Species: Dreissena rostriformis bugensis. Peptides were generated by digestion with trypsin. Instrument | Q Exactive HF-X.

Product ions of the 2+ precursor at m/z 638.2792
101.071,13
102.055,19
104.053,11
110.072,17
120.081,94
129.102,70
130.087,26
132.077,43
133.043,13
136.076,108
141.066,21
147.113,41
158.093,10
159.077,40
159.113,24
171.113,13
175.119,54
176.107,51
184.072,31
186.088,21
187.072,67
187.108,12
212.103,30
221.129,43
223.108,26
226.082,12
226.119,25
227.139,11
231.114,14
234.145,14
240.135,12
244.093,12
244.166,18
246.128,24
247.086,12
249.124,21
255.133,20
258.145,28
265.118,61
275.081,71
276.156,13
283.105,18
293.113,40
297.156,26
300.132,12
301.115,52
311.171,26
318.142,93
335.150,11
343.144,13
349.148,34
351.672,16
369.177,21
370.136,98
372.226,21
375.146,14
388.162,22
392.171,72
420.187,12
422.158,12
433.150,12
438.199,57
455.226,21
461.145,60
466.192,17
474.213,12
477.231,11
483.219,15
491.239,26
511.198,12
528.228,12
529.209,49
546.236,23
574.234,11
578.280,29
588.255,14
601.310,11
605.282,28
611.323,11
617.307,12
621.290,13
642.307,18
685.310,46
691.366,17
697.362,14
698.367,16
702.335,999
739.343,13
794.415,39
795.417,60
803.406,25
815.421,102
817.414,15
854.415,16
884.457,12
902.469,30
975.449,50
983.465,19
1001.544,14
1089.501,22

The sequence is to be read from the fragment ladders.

The precursor is at m/z 638.2792, its charge is 2+, and its neutral mass is 1274.544 Da.

From a start of water plus a proton (19.018), the y ions read from the C-terminal end:
y1 175.119: +156.101 = R
y2 335.150: +160.031 = C(+57.02)
y3 392.171: +57.021 = G
y4 491.239: +99.068 = V
y5 605.282: +114.043 = N
y6 702.335: +97.053 = P
y7 815.421: +113.086 = L/I
y8 975.449: +160.028 = C(+57.02)
y9 1089.501: +114.052 = N
From the last y ion to the whole peptide (MH+): 186.05 = tentatively A + D, or E + G, order unknown

b series read N-terminus first; origin at a proton (1.007):
b ion 187.072: +186.065 = tentatively W, or A + D, or E + G, order unknown
b ion 301.115: +114.043 = N
b ion 461.145: +160.030 = C(+57.02)
b ion 574.234: +113.089 = L/I

That gives [gap 186.065]NC[Carbamidomethyl]LPNVGC[Carbamidomethyl]R; these steps do not settle the rest. L is written for L/I.

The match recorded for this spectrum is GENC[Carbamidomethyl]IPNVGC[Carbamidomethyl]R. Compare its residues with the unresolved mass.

Gap 186.065 -> GE (186.064)
Total: 1274.550 Da calculated, 1274.544 Da from the precursor.

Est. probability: 0.99
Labelled peaks: 702.335 [y_6+], 815.421 [y_7+], 392.171 [y_3+], 275.081 [NC[Carbamidomethyl] internal], 187.072 [b_2+], 461.145 [b_4+], 175.119 [y_1+], 301.115 [b_3+], 975.449 [y_8+], 685.310 [y_6-NH3+], 159.077 [a_2+], 212.103 [PN internal], 605.282 [y_5+], 311.171 [PNV internal], 491.239 [y_4+], 546.236 [a_5+], 1089.501 [y_9+], 102.055 [imm E], 283.105 [b_3-H2O+], 351.672 [y_6++], 588.255 [y_5-NH3+], 375.146 [y_3-NH3+], 133.043 [imm C(cam)], 226.082 [EN-H2O internal], 528.228 [PNVGC[Carbamidomethyl] internal], 244.093 [EN internal], 474.213 [y_4-NH3+], 247.086 [NC[Carbamidomethyl]-CO internal], 433.150 [a_4+], 574.234 [b_5+], 335.150 [y_2+], 158.093 [y_1-NH3+]